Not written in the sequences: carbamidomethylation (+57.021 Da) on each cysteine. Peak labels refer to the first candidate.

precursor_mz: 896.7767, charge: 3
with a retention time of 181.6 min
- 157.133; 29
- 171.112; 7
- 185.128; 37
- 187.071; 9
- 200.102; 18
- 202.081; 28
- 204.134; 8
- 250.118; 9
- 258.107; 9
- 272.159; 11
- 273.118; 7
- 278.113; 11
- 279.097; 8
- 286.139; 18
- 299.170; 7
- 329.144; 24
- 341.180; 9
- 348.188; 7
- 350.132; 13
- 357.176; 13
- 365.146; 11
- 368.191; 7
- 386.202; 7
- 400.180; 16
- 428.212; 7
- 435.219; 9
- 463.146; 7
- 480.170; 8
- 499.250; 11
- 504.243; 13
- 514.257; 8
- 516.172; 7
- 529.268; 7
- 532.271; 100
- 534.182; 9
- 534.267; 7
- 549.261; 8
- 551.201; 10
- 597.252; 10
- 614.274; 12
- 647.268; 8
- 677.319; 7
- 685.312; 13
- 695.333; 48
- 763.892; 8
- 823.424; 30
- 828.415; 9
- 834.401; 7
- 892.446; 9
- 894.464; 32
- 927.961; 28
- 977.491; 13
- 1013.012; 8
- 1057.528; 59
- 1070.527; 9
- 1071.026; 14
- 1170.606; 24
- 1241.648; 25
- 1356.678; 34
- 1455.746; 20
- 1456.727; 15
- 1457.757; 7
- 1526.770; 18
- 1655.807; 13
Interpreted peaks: 157.133 a2+ | 171.112 AV internal | 185.128 b2+ | 187.071 DA internal | 200.102 AQ internal | 202.081 SN internal | 204.134 y2+ | 250.118 NY-CO internal | 258.107 QE internal | 272.159 b3+ | 273.118 ASN internal | 278.113 NY internal | 279.097 YD internal | 286.139 DAV internal | 299.170 VAQ internal | 329.144 AQE internal | 348.188 y4+ | 350.132 YDA internal | 357.176 DAVA internal | 365.146 SNY internal | 368.191 b4-H2O+ | 386.202 b4+ | 400.180 AQEA internal | 428.212 VAQE internal | 435.219 y5+ | 480.170 SNYD internal | 514.257 y6-H2O+ | 529.268 y10++ | 532.271 y6+ | 549.261 b5+ | 647.268 b6-NH3+ | 677.319 y7-H2O+ | 695.333 y7+ | 763.892 y15++ | 823.424 y8+ | 828.415 y16++ | 834.401 b8+ | 892.446 y17++ | 894.464 y9+ | 927.961 y18++ | 977.491 y19++ | 1013.012 y20++ | 1057.528 y10+ | 1070.527 y21++ | 1071.026 y21++ isotope | 1170.606 y11+ | 1241.648 y12+ | 1356.678 y13+ | 1455.746 y14+ | 1526.770 y15+ | 1655.807 y16+
ID: LASNYDAVAQEAVDAIYAKYPSGSGK
Confidence in the match: 0.99
Modified residues: none; Monoisotopic mass: 2687.3079 Da; Precursor mass error: +0.1 ppm; Intensity explained: 87%; Bonds covered: 22 of 25; Order taken from the database: L1-A2, G23-S24, G25-K26

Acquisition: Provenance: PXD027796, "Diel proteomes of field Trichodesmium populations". Field populations of the nitrogen-fixing cyanobacterium Trichodesmium were sampled over a diel cycle in the subtropical Atlantic to follow day-night oscillations of the proteome. Colonies were collected in biological triplicate at several time points, and the study asks how photosynthesis and nitrogen fixation can occur together during the day. Hand-picked colonies rinsed in filtered seawater, collected on 0.2 µm filters and flash frozen; SDS protein extraction, tube-gel trypsin digestion; 4 h C18 nanoLC gradient on a Q Exactive HF, MS1 m/z 380-1280, data-dependent acquisition. Sample details: organism: Trichodesmium; material: colonies of mixed morphology; setting: open ocean surface, subtropical Atlantic; extract: SDS protein extract, tryptic digest. The protease here was trypsin. What were the spectra measured on? Q Exactive HF.